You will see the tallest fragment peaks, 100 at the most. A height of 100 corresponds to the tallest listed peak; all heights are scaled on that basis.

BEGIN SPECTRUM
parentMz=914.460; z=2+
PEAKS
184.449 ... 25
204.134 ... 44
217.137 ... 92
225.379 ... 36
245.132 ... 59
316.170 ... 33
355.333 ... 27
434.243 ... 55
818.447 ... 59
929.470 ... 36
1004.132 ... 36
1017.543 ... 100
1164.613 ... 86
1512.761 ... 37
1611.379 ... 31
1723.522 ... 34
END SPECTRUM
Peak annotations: 204.134 [y2 +GK]; 434.243 [y4 +MV]; 818.447 [y8]; 1017.543 [y10 +AQ]; 1164.613 [y11 +F]; 1512.761 [y14 +SNF]; 245.132 [b2 +ML]; 316.170 [b3 +A]; 217.137 [a2]
Assignment: MLASNFFAQAEALMVGK
Reliability: 90%
Formula: C82H130N20O23S2
Share of listed intensity explained: 71%
Bond coverage: 7 of 16
Source protein: Glucose-6-phosphate isomerase (PGI1, P12709)
Position in protein: 433-449
Taxon: Saccharomyces cerevisiae

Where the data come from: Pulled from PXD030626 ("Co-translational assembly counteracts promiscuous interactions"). This one is from Saccharomyces cerevisiae. Sample details: material: affinity pull-down eluate. Enzyme: trypsin. Spectra were acquired on Orbitrap Fusion Lumos. Charge deconvolution was applied to those fragments whose charge was readable.